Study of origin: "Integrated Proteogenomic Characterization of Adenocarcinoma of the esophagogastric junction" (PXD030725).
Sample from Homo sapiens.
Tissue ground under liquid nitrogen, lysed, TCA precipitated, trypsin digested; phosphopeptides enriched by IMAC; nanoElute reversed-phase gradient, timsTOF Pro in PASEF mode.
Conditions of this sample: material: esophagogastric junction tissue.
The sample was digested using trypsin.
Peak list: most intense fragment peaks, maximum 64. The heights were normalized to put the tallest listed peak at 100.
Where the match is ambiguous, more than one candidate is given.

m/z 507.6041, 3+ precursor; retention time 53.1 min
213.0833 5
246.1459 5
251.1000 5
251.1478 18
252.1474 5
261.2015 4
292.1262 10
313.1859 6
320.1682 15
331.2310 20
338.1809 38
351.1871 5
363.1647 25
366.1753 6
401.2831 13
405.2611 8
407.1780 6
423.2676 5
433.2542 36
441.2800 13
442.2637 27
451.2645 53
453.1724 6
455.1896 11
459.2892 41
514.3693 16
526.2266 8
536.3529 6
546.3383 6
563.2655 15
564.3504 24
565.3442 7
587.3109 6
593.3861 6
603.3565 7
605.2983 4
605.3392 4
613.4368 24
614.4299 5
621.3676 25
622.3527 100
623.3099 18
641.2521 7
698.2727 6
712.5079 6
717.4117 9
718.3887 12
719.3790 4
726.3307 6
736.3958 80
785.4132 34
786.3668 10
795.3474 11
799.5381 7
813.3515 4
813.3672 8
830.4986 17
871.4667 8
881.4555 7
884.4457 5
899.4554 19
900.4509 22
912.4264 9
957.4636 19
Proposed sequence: LHSLLGDYYQAIK (98%)
Mods: none
Molecular formula: C71H109N17O20
Theoretical neutral mass: 1519.8035 Da
Error: -8.5 ppm
Explained intensity: 71%
Bond coverage: 9 of 12
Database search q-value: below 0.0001
Protein's organism: Homo sapiens
Neutral mass: 1519.790 Da
Marked peaks:
213.0833 5 ?
246.1459 5 ?
251.1000 5 ?
251.1478 18 b2
252.1474 5 ?
261.2015 4 ?
292.1262 10 int YQ
313.1859 6 int QAI
320.1682 15 b3-H2O
331.2310 20 y3
338.1809 38 b3
351.1871 5 ?
363.1647 25 int YQA
366.1753 6 ?
401.2831 13 ?
405.2611 8 ?
407.1780 6 ?
423.2676 5 a4
433.2542 36 b4-H2O
441.2800 13 y4-H2O
442.2637 27 y4-NH3
451.2645 53 b4
453.1724 6 ?
455.1896 11 int YYQ
459.2892 41 y4
514.3693 16 ?
526.2266 8 int YYQA
536.3529 6 a5
546.3383 6 b5-H2O
563.2655 15 ?
564.3504 24 b5
565.3442 7 ?
587.3109 6 ?
593.3861 6 ?
603.3565 7 b6-H2O
605.2983 4 ?
605.3392 4 ?
613.4368 24 ?
614.4299 5 ?
621.3676 25 b6
622.3527 100 y5
623.3099 18 ?
641.2521 7 ?
698.2727 6 ?
712.5079 6 ?
717.4117 9 ?
718.3887 12 b7-H2O
719.3790 4 ?
726.3307 6 ?
736.3958 80 b7
785.4132 34 y6
786.3668 10 ?
795.3474 11 ?
799.5381 7 ?
813.3515 4 ?
813.3672 8 ?
830.4986 17 ?
871.4667 8 a8
881.4555 7 b8-H2O
884.4457 5 ?
899.4554 19 b8
900.4509 22 y7
912.4264 9 ?
957.4636 19 y8